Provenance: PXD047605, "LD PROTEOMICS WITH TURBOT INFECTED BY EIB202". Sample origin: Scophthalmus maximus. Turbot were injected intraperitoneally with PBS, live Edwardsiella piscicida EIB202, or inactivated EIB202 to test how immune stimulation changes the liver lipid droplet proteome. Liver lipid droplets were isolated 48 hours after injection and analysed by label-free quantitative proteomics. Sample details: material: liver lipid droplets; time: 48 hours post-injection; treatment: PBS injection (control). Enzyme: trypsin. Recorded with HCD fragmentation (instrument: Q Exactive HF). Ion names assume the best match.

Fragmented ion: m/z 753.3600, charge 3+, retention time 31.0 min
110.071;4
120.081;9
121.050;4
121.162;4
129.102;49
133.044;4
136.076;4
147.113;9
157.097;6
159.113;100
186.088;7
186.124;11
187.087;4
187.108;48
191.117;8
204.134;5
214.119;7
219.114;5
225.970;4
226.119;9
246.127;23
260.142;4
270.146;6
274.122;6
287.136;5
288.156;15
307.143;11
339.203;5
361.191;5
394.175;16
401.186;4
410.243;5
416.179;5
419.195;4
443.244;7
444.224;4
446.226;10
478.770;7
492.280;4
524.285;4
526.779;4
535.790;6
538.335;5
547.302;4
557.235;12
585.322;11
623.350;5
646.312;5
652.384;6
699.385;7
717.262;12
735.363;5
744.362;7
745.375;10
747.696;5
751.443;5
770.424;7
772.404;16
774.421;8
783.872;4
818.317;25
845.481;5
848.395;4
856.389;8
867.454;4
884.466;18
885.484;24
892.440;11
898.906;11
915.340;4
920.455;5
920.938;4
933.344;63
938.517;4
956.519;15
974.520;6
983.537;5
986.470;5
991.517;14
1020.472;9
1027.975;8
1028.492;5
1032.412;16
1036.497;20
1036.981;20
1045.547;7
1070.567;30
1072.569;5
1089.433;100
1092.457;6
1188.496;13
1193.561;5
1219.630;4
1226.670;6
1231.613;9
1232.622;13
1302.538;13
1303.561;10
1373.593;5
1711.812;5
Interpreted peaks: 147.113 y1, 307.143 y2, 394.175 y3, 557.235 y4, 717.262 y5, 818.317 y6, 933.344 y7, 1032.412 y8, 1089.433 y9, 1188.496 y10, 1302.538 y11, 1373.593 y12, 1711.812 y15, 856.389 y15^2+, 920.455 y16^2+, 1036.497 y18^2+, 187.108 b2, 288.156 b3, 419.195 b4, 547.302 b5, 772.404 b7, 885.484 b8, 443.244 b8^2+, 956.519 b9, 478.770 b9^2+, 1070.567 b10, 535.790 b10^2+, 585.322 b11^2+, 1226.670 b12, 129.102 y1-18, 915.340 y7-18, 1027.975 y18-17^2+, 270.146 b3-18, 401.186 b4-18, 938.517 b9-18, 526.779 b10-18^2+, 159.113 a2, 747.696 parent-17^3+, 157.097 int VG, 186.088 int AN, 186.124 int NV-28, 214.119 int NV, 226.119 int PQ, 260.142 int MK, 339.203 int PQI, 361.191 int TMK, 524.285 int PQIAN, 623.350 int PQIANV, 133.044 C(cam) immonium, 136.076 Y immonium
Possible sequences: {"SVTMKPQIANVGVDTC[Carbamidomethyl]YSC[Carbamidomethyl]K": "confident, 99%"}
Formula: C94H156N26O32S3
Cleavages seen: 17 of 19
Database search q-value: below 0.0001
Organism: Scophthalmus maximus
Precursor neutral mass: 2257.058 Da